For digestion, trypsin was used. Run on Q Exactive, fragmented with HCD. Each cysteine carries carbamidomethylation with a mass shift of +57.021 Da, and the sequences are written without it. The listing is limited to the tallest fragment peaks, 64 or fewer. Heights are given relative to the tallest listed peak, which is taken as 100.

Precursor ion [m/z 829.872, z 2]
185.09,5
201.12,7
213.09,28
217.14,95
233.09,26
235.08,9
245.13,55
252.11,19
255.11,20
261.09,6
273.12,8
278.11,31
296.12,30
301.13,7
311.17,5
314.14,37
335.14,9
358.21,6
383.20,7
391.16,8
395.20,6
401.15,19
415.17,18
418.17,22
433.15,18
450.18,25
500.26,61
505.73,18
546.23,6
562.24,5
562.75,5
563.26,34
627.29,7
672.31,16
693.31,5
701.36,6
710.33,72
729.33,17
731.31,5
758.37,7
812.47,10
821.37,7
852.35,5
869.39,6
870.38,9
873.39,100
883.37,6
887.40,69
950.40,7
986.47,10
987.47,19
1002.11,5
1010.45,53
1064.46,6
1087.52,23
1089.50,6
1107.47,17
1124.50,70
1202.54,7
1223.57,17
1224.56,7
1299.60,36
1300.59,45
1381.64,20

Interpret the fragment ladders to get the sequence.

The precursor at m/z 829.872 with charge 2+ has a neutral mass of 1657.729 Da.

Start at 19.018 (water plus a proton) and follow the y series from the C-terminus:
y? 450.18: +431.16 = a stretch of undetermined residues
y? 563.26: +113.08 = L/I
y? 710.33: +147.07 = F
y? 873.39: +163.06 = Y
y? 1010.45: +137.06 = H
y? 1124.50: +114.05 = N
y? 1223.57: +99.07 = V
y? 1381.64: +158.07 = a gap, perhaps A + S, or G + T
End of the y ladder to MH+: 277.10 = a gap, perhaps N + Y

b ions in order from the N-terminus, measured from a proton (1.007):
b2 278.11: +277.10 = a gap, perhaps N + Y
b3 335.14: +57.03 = G

From b 335.14, y 1223.57 and the neutral mass: 101.03 = T

Putting the steps together: {277.10}GTVNHYFL{431.16}. This is not a full sequence. L = Leu or Ile.

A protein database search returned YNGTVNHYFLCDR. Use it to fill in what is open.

277.10: YN, 277.106 by calculation
431.16: C[+57.0215]DR, 431.159 by calculation
Peptide mass: 1657.731 Da (calculated).

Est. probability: 99%
Marked peaks:
| m/z | ion |
|---|---|
| 201.12 | internal-TV |
| 252.11 | internal-NH |
| 261.09 | b2-17 |
| 273.12 | y2-17 |
| 278.11 | b2 |
| 301.13 | internal-HY |
| 335.14 | b3 |
| 415.17 | internal-NHY |
| 418.17 | b4-18 |
| 433.15 | y3-17 |
| 450.18 | y3 |
| 505.73 | y7^2 |
| 546.23 | y4-17 |
| 562.24 | internal-NHYF |
| 562.75 | y8^2 |
| 563.26 | y4 |
| 693.31 | y5-17 |
| 710.33 | y5 |
| 821.37 | prec-17^2 |
| 873.39 | y6 |
| 1010.45 | y7 |
| 1107.47 | y8-17 |
| 1124.50 | y8 |
| 1223.57 | y9 |
| 1381.64 | y11 |
Likely co-fragmented peptide: MLLPDTVGTGGDSHTR [z=2] - b2 245.13, y4 500.26, y6 672.31, y7 729.33, y9 887.40, y10 986.47, y11 1087.52, y12 1202.54, y13 1299.60